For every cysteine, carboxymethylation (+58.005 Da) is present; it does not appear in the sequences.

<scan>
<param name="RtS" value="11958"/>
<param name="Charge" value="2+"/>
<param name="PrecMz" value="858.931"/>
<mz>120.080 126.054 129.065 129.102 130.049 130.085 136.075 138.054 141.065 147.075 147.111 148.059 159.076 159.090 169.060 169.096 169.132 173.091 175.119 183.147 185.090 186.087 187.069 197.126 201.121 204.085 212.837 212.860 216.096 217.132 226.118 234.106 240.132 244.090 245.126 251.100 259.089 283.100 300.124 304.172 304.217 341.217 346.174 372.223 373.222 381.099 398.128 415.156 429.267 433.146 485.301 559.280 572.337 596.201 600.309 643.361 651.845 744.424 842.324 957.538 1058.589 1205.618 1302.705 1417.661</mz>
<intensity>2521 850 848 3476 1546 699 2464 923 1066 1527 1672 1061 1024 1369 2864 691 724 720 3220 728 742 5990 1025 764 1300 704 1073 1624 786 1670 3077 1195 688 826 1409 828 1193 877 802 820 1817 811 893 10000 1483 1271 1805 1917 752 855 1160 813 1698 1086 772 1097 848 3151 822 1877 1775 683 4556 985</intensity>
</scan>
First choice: GQNDPFTNVTASLPQK, probability 0.99
Molecular formula: C74H117N21O26
Calculated mass: 1715.8479 Da
Cleavages seen: 9 of 15
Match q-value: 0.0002
Taxon: Callithrix jacchus
Neutral mass: 1715.847 Da
Order taken from the database: G1-Q2, N3-D4, P5-F6, N8-V9, T10-A11, P14-Q15
Interpreted peaks: 120.080: imm F; 129.102: y_1-H2O; 130.085: y_1-NH3; 141.065: int(AS-H2O); 147.111: y_1; 159.076: int(AS); 169.060: b_2-NH3; 173.091: int(TA); 186.087: b_2; 201.121: int(VT); 216.096: int(TN); 217.132: int(PF-CO); 226.118: int(PQ); 245.126: int(PF); 283.100: b_3-NH3; 346.174: int(PFT); 372.223: y_3; 398.128: b_4-NH3; 415.156: b_4; 485.301: y_4; 572.337: y_5; 651.845: y_12^2; 744.424: y_7; 957.538: y_9; 1058.589: y_10; 1302.705: y_12

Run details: The study's record names Callithrix jacchus and Mus musculus. The sample: health: normal; time: adult; extract: postsynaptic density fraction. The proteins had been digested by trypsin. Precursors were fragmented using HCD; instrument: Q Exactive HF-X.